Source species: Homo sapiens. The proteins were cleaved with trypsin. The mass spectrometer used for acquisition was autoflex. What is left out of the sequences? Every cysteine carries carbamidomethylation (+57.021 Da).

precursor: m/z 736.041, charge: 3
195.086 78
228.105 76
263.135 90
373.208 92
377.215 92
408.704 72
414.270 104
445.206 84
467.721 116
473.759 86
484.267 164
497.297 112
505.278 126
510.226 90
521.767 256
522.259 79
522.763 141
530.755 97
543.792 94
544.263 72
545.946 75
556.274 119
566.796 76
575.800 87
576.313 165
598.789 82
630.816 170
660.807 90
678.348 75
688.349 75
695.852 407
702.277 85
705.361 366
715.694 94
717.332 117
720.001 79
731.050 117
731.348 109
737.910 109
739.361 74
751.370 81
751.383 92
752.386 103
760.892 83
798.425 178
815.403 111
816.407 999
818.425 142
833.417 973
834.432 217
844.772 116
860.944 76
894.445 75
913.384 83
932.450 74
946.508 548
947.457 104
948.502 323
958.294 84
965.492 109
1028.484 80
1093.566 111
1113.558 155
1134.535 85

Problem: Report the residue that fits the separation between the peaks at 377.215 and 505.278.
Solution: The observed gap, 128.063, agrees with the residue mass of glutamine (Q), 128.059.

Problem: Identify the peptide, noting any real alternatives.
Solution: TLKPGTMSPEAFLQEAQVMK (prob. 0.99)

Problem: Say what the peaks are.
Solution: y7-NH3+ 816.407, y7+ 833.417, y8+ 946.508, y12++ 695.852, y6+ 705.361, b10++ 521.767, b8-H2O+ 798.425, b12++ 630.816, y5+ 576.313, b11+ 1113.558, y4+ 505.278, y9+ 1093.566, y7-H2O+ 815.403, y3+ 377.215, b14++ 751.383, y8++ 473.759, int PEAF 445.206, b13-H2O++ 678.348, y17++ 932.450, y13++ 739.361, y7-NH3++ 408.704

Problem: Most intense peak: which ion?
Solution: m/z 816.407 represents y7-NH3+, namely the last 7 residues (QEAQVMK), charge 1+ after loss of ammonia.

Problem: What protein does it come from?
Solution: Proto-oncogene tyrosine-protein kinase Src (SRC, P12931), residues 299 to 318.

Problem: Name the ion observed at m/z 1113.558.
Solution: The peak at m/z 1113.558 is the ion b11+, which here means the first 11 residues (TLKPGTMSPEA), charge 1+.